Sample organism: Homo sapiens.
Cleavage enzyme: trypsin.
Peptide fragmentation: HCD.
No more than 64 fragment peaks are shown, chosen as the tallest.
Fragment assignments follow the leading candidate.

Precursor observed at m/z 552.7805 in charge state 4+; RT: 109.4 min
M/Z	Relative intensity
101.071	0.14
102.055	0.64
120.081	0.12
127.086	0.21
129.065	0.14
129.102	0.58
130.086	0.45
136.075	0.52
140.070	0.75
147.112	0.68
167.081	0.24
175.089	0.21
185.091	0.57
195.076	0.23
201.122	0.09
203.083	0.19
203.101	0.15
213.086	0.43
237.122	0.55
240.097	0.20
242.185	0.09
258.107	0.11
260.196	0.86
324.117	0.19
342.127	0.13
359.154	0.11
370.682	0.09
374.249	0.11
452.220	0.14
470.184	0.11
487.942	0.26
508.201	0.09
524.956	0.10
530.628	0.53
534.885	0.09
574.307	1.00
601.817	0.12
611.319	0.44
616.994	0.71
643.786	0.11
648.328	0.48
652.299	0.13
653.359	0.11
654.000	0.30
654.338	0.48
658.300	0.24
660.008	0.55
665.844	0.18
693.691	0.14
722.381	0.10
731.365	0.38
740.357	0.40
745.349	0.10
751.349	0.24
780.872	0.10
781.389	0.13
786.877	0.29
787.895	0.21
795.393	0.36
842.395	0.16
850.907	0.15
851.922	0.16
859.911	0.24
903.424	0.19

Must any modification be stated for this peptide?
The answer is no.

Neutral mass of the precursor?
The value is 2207.093 Da, the product of (m/z − 1.00728) and 4.

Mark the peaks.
{"Q immonium": 101.071, "a1": 102.055, "y1-H2O": 129.102, "y1-NH3": 130.086, "Y immonium": 136.075, "y1": 147.112, "a2": 203.101, "b2-H2O": 213.086, "internal-EQ-H2O": 240.097, "y2-H2O": 242.185, "internal-EQ": 258.107, "y2": 260.196, "b3-H2O": 342.127, "internal-TEQ": 359.154, "b4-H2O": 470.184, "y11+++": 487.942, "y12+++": 530.628, "y13+++": 574.307, "y14+++": 616.994, "y10++": 653.359, "y15+++": 660.008, "y16+++": 693.691}

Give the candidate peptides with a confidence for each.
ETEQMQRYNQRLIEELK [high]

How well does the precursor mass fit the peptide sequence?
A theoretical m/z of 552.7824 puts the error at -3.4 ppm.

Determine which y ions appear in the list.
y1, y2, y10, y11, y12, y13, y14, y15 and y16.